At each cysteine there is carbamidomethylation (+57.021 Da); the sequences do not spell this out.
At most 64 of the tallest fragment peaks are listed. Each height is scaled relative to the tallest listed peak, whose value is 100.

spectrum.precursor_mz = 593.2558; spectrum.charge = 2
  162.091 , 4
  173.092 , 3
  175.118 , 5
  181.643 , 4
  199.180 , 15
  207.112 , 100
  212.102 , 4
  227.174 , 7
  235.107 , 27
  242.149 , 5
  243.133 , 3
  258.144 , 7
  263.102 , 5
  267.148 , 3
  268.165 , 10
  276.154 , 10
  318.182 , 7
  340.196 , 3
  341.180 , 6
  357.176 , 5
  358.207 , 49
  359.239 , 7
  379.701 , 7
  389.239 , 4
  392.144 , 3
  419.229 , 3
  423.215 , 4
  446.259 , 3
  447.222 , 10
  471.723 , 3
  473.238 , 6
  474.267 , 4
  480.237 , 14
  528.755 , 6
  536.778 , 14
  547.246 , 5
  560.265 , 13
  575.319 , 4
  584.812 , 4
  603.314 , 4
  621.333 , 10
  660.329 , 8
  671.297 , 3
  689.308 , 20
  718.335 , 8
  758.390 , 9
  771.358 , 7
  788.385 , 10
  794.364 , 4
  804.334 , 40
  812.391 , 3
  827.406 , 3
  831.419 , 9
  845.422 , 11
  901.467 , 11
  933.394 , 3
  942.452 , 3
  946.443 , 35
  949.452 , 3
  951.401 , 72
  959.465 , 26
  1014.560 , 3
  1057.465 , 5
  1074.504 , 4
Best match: SFFDESDPNK, probability 0.99
Mods: none | Calculated monoisotopic mass: 1184.4986 Da | Mass error: -1.3 ppm | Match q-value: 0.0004 | Organism: Saccharomyces cerevisiae | Precursor neutral mass: 1184.497 Da | Order taken from the database: S1-F2, P8-K10
Identified fragments:
358.207 → y3
473.238 → y4
560.265 → y5
689.308 → y6
804.334 → y7
951.401 → y8
235.107 → b2
340.196 → y3-H2O
341.180 → y3-NH3
671.297 → y6-H2O
933.394 → y8-H2O
207.112 → a2
212.102 → int PN
263.102 → int FD
392.144 → int FDE
Probably co-isolated: ATLLQINGNDK [z=2] - b2 173.092, y5 547.246, y6 660.329, y7 788.385, y8 901.467, y9 1014.560

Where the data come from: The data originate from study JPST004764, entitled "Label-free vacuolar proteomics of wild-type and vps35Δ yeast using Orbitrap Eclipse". The sample under study is from Saccharomyces cerevisiae. Conditions of this sample: strain: BY4741; material: isolated vacuoles; genotype: vps35 deletion; time: stationary phase. Proteins were proteolysed with trypsin. Tandem mass spectra were obtained on Orbitrap Eclipse by means of HCD fragmentation.